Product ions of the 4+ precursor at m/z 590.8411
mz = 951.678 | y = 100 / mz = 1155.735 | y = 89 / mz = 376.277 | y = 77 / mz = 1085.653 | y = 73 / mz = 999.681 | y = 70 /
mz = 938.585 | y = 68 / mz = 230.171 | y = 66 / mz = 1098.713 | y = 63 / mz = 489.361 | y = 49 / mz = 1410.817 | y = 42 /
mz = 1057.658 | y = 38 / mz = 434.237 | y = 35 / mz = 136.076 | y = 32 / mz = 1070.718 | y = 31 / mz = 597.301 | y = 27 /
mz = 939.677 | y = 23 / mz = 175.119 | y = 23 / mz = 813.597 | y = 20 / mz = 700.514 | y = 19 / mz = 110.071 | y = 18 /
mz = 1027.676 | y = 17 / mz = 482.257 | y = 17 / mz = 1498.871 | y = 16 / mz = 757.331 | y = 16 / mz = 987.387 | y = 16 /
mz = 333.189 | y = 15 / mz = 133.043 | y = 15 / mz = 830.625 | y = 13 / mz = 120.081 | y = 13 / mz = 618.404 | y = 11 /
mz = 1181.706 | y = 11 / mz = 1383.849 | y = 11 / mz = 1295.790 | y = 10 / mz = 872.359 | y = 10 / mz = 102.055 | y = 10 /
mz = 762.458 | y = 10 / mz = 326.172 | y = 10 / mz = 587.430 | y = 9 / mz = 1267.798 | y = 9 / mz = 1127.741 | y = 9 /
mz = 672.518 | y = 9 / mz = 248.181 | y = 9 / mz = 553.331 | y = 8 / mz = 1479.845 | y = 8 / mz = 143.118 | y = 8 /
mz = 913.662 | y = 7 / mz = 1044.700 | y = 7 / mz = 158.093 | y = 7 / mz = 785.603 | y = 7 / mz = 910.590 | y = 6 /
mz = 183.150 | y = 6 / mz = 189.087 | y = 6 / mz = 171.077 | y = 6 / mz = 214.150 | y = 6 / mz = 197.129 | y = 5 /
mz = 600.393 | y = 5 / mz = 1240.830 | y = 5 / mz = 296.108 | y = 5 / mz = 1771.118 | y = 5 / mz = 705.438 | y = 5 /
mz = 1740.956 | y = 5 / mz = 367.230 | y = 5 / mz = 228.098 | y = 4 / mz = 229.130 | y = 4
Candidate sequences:
1. (tmt)-HDVK(tmt)FPLDSTGSELK(tmt) (0.99)
Modifications: a TMT 6/10/11-plex tag on the N-terminus, a TMT 6/10/11-plex tag on K4 and a TMT 6/10/11-plex tag on K15
Calculated monoisotopic mass: 2359.3356 Da
Cleavages seen: 11 of 14
Source protein: Ubiquitin domain-containing protein UBFD1 (UBFD1, O14562)
Species: Homo sapiens
Neutral mass: 2359.335 Da
Residues whose order the peaks leave open: V3-K4, P6-L7, S9-T10
Peak labels: imm. E 102.055, imm. H 110.071, imm. F 120.081, tag ion 230.171, internal PLD 326.172, b1 367.230, y1 376.277, b2 482.257, y2 489.361, a3 553.331, y3-H2O 600.393, y3 618.404, y4 705.438, y5 762.458, a4 910.590, b4 938.585, a5 1057.658, b5 1085.653, a7 1267.798, b7 1295.790, b8 1410.817, b9-H2O 1479.845

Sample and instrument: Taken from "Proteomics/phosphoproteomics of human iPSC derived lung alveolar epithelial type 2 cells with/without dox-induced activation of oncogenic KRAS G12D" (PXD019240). The sample is from Homo sapiens. Experimental condition: strain: iPSC line with NKX2-1 GFP and SFTPC tdTomato reporters; material: iPSC-derived alveolar epithelial type 2 cells; genotype: doxycycline-inducible KRAS G12D in AAVS1; extract: whole proteome; tmt mix: doxycycline vs vehicle. The digestion used trypsin. The mass spectrometer used for acquisition was Q Exactive HF-X. Charge deconvolution was applied to those fragments whose charge was readable.